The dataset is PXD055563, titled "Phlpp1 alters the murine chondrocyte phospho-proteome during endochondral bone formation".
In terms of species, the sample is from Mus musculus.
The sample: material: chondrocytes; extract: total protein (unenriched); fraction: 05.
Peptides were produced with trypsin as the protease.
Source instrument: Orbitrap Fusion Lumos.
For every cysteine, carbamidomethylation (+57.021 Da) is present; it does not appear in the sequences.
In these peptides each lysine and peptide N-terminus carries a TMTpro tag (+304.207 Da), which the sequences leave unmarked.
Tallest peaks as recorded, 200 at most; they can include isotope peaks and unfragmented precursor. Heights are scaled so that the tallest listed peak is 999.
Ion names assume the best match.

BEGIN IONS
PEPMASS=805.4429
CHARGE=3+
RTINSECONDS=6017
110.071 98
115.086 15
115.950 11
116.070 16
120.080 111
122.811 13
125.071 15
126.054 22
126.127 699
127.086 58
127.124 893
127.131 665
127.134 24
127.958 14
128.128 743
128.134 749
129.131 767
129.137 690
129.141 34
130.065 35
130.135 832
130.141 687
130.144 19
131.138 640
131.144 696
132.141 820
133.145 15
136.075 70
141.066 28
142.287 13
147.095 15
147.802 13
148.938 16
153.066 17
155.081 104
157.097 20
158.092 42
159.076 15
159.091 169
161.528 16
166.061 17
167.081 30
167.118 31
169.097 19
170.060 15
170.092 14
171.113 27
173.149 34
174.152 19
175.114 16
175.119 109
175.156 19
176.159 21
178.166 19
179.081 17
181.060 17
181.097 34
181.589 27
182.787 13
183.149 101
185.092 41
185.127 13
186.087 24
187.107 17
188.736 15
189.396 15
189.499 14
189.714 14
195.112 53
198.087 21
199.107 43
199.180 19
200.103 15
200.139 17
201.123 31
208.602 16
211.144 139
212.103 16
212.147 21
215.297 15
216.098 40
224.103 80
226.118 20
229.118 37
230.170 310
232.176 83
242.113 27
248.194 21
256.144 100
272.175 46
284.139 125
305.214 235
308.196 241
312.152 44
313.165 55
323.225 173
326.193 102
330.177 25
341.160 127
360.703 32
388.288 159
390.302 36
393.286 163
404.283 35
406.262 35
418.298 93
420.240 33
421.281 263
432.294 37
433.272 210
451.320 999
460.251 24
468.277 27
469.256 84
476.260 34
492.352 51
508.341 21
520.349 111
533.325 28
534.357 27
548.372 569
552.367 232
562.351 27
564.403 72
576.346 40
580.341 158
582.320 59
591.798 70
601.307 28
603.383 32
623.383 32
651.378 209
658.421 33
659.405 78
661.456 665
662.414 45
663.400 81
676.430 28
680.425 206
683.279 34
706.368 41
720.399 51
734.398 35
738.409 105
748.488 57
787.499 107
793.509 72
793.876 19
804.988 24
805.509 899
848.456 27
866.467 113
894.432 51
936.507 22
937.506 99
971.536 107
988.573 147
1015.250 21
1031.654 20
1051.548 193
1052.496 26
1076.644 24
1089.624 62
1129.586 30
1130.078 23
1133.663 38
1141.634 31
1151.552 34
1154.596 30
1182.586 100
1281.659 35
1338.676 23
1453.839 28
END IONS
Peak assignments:
451.320	y1 +K
552.367	y2 +T
680.425	y3 +Q
793.509	y4 +I
1076.644	y6 +PW
1133.663	y7 +G
433.272	b1 +Q
580.341	b2 +F
651.378	b3 +A
738.409	b4 +S
866.467	b5 +Q
937.506	b6 +A
1051.548	b7 +N
1182.586	b8 +M
1281.659	b9 +V
1338.676	b10 +G
534.357	y2-H2O
662.414	y3-H2O
663.400	y3-NH3
720.399	b4-H2O
848.456	b5-H2O
623.383	a3
1154.596	a8
341.160	int(GPW)
120.080	F immonium
159.091	W immonium
305.214	intact tag
126.127	tag reporter
127.124	tag reporter
127.131	tag reporter
127.134	tag reporter
128.128	tag reporter
128.134	tag reporter
129.131	tag reporter
129.137	tag reporter
129.141	tag reporter
130.135	tag reporter
130.141	tag reporter
130.144	tag reporter
131.138	tag reporter
131.144	tag reporter
132.141	tag reporter
133.145	tag reporter
Match: QFASQANMVGPWIQTK
How sure: 99%
PTMs: only the fixed ones | Chemical formula: C97[13C]14H174N24[15N]4O29S | Monoisotopic mass: 2413.3073 Da | Cleavages seen: 14 of 15 | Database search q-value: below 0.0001 | From protein: Alpha-actinin-4 (Actn4, P57780) | Location: 654-669 | Protein's organism: Mus musculus | Neutral mass: 2413.307 Da